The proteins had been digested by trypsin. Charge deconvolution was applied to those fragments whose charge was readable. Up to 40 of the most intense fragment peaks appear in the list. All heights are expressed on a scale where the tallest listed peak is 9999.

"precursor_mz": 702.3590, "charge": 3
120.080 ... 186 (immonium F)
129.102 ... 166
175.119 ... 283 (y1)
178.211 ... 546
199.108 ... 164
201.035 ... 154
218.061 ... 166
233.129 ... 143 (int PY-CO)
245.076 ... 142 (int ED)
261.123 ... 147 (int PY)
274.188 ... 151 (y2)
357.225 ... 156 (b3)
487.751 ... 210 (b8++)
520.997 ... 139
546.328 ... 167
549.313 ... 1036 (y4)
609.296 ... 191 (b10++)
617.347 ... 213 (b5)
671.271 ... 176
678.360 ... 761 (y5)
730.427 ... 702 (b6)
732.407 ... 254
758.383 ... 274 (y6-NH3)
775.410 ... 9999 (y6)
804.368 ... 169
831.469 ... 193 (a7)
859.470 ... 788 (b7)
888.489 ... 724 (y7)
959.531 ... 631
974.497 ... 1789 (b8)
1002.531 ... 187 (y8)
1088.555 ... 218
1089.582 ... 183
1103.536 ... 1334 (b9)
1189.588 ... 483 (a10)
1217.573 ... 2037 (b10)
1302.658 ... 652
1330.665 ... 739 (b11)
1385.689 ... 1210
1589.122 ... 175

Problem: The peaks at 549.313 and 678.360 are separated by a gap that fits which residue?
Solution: The spacing of 129.047 matches glutamate (E), whose residue mass is 129.043.

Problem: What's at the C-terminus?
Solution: Arginine, i.e. R.

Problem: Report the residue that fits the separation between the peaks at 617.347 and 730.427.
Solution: Gap: 113.080 | Match: leucine or isoleucine (L/I) | Residue mass: 113.084

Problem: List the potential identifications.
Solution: LSRPYLEDENLPEFQVR
Reliability: 99%

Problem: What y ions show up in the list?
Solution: y1, y2, y4, y5, y6, y7 and y8.